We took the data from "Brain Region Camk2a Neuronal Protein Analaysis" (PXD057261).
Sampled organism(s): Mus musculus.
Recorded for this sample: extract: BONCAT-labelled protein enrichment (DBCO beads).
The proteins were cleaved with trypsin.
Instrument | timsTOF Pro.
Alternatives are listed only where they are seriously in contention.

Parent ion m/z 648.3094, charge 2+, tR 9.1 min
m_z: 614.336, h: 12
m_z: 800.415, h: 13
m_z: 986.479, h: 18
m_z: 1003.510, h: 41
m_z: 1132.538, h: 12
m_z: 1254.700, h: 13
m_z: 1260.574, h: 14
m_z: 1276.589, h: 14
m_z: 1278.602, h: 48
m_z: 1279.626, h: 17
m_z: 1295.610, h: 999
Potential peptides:
- YEGEWVSNRR: 0.60
Neutral mass: 1294.604 Da
Fragment assignments: 1295.610 (parent), 1003.510 (y8), 986.479 (y8-NH3), 800.415 (y6-NH3), 614.336 (y5-NH3), 1132.538 (y9)